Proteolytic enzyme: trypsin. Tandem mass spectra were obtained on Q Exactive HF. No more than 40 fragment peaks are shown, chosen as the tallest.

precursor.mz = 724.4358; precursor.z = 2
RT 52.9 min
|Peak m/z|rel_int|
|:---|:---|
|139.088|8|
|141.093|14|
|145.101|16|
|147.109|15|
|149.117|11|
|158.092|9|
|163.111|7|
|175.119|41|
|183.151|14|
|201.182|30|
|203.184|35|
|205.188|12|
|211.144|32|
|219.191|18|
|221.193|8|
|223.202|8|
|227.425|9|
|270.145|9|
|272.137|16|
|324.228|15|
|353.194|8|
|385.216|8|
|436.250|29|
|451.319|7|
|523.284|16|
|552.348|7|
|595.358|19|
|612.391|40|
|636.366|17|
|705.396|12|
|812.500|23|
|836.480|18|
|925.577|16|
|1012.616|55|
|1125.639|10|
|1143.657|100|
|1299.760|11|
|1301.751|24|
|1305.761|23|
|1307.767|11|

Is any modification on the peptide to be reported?
Yes, it bears an iTRAQ 8-plex tag on the N-terminus.

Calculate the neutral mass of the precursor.
Applying (m/z − 1.00728) × 2 yields 1446.857 Da.

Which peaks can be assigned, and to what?
y1-NH3 at 158.09 | y1 at 175.12 | internal LP at 211.14 | y2-NH3 at 272.14 | internal LPL at 324.23 | y3-NH3 at 385.22 | b1 at 436.25 | b2 at 523.28 | y5-NH3 at 595.36 | y5 at 612.39 | b3 at 636.37 | b4-H2O at 705.40 | y7 at 812.50 | b5 at 836.48 | y8 at 925.58 | y9 at 1012.62

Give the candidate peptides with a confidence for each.
(itraq8)-MSLSLPLINR (98%)

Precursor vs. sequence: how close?
Since the calculated m/z is 724.4340, the error works out to +2.4 ppm.

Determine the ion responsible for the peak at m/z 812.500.
The ion at m/z 812.500 is y7, corresponding to the last 7 residues (SLPLINR), charge 1+.

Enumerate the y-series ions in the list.
y1, y5, y7, y8 and y9.

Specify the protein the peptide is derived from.
GDH/6PGL endoplasmic bifunctional protein (A0A8C2RGN9), residues 796 to 805; the same sequence is also encoded elsewhere (other genes: 2).